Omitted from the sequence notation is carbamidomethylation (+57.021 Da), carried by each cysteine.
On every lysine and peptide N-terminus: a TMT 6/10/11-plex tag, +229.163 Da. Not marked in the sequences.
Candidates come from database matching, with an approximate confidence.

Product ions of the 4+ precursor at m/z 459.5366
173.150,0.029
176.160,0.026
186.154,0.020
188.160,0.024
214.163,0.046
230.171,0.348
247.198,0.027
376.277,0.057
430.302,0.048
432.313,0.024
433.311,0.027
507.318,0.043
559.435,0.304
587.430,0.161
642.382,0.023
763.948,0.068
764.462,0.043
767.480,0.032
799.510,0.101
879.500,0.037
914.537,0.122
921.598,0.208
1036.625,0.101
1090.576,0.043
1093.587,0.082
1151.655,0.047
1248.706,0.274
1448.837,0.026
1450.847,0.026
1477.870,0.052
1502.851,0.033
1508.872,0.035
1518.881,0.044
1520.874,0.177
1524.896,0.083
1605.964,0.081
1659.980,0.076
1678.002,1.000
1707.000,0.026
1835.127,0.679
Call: KPDDGKMK
Assignment confidence: secure, 99%
Elemental formula: C70[13C]16H147N15[15N]4O21S
Theoretical neutral mass: 1834.1158 Da
Precursor mass error: +0.8 ppm
Intensity explained: 52%
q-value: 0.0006
Organism: Homo sapiens
Precursor neutral mass: 1834.117 Da
Order not fixed by the main ion series: G5-K6
Labelled peaks: {"y1+": 376.277, "y2+": 507.318, "y4+": 921.598, "y5+": 1036.625, "y6+": 1151.655, "y7+": 1248.706, "b1+": 587.430, "b3+": 799.510, "b4+": 914.537, "a1+": 559.435, "precursor+": 1835.127, "tag ion": 230.171}

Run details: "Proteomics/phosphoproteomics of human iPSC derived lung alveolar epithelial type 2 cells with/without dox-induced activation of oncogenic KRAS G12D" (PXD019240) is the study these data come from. Species of origin: Homo sapiens. The protease used was trypsin. Measured on Q Exactive HF-X. Fragment peaks have been charge-reduced to 1+ wherever their charge could be determined.